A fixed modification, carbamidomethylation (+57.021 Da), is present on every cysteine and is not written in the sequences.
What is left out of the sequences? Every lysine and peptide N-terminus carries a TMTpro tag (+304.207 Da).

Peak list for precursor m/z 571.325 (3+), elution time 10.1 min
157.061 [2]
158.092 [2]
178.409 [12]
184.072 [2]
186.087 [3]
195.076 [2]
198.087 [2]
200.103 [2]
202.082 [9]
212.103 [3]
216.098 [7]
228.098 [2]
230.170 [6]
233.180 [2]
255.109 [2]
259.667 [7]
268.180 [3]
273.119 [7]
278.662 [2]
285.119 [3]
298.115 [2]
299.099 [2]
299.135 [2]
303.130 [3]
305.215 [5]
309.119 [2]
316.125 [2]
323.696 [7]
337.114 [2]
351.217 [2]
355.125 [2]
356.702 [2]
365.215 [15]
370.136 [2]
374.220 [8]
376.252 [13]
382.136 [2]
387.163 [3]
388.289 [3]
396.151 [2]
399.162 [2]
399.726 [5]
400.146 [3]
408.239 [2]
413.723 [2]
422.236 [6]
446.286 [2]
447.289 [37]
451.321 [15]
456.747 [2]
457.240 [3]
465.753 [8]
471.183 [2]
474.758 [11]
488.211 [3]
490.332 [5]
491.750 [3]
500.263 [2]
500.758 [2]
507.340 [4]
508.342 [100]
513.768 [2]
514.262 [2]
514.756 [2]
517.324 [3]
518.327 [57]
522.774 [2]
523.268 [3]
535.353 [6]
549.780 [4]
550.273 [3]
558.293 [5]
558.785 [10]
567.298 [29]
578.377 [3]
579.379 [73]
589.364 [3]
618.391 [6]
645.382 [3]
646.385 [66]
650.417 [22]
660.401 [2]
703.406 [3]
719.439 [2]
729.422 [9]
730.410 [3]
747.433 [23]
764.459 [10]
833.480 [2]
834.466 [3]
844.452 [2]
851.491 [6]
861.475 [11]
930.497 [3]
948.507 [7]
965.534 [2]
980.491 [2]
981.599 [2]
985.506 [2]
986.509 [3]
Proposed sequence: AAAQTNSNAAGK
Match probability: 0.99
Alternatives: nothing close
Modified residues: only the fixed ones; Chemical formula: C59[13C]14H124N18[15N]4O24; Calculated mass: 1710.9510 Da; Intensity explained: 71%; Protein match: SERPINE1 mRNA-binding protein 1 (SERBP1, Q8NC51); Protein's organism: Homo sapiens; Precursor neutral mass: 1710.953 Da; Cleavage: one end was not made by the enzyme; Order not fixed by the main ion series: none
Fragment matches: 451.321 [y1], 508.342 [y2], 579.379 [y3], 650.417 [y4], 764.459 [y5], 851.491 [y6], 965.534 [y7], 376.252 [b1], 447.289 [b2], 518.327 [b3], 646.385 [b4], 747.433 [b5], 861.475 [b6], 948.507 [b7], 374.220 [y5-NH3++], 833.480 [y6-H2O], 834.466 [y6-NH3], 474.758 [y7-NH3++], 729.422 [b5-H2O], 730.410 [b5-NH3], 844.452 [b6-NH3], 930.497 [b7-H2O], 490.332 [a3], 618.391 [a4], 719.439 [a5], 158.092 [int. NA-CO], 184.072 [int. NS-H2O], 186.087 [int. NA], 198.087 [int. TN-H2O], 200.103 [int. AQ], 202.082 [int. NS], 216.098 [int. TN], 255.109 [int. SNA-H2O], 273.119 [int. SNA], 285.119 [int. TNS-H2O], 298.115 [int. NSN-H2O], 303.130 [int. TNS], 316.125 [int. NSN], 387.163 [int. NSNA], 305.215 [cleaved tag]

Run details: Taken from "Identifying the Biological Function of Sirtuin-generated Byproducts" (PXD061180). Taxonomy: Homo sapiens. Sample details: strain: HCT116; material: cell lysate; extract: soluble fraction after 48-58 °C heat gradient; multiplexed treatments: water control, O-acetyl-ADP-ribose, ADP-ribose, nicotinamide, NAD, AMP (1 mM each). Cleavage enzyme: trypsin. Which instrument and fragmentation? Orbitrap Fusion Lumos and HCD.